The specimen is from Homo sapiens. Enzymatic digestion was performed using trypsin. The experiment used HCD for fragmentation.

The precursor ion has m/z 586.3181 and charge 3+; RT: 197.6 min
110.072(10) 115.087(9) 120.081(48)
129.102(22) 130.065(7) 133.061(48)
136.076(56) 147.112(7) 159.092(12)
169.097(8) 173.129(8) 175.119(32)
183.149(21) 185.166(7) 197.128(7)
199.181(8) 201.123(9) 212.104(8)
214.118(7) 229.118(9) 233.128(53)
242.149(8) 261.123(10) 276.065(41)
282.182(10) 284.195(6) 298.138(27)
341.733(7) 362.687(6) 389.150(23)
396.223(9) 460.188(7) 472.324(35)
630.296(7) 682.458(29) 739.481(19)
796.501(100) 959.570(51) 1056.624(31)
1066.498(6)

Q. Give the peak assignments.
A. y_1 +R at 175.119 | y_4 +ALL at 472.324 | y_6 +PI at 682.458 | y_6++ at 341.733 | y_7 +G at 739.481 | y_8 +G at 796.501 | y_9 +Y at 959.570 | y_10 +P at 1056.624 | b_2 +DC[+57.0215] at 276.065 | b_3 +L at 389.150 | b_6 +VAA at 630.296 | internal AP at 169.097 | internal GGP at 212.104 | internal AAA at 214.118 | internal PY-CO at 233.128 | internal VAA at 242.149 | internal PY at 261.123 | internal PIA at 282.182 | internal LVA at 284.195 | immonium Y at 136.076

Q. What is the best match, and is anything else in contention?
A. DC[+57.0215]LVAAAPYGGPIALLR 99%

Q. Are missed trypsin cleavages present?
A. None present.

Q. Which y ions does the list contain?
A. y1, y4, y6, y7, y8, y9 and y10.

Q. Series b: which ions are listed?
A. b2, b3 and b6.

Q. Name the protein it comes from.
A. Vacuolar protein sorting-associated protein 16 homolog (VPS16, Q9H269), residues 35 to 51.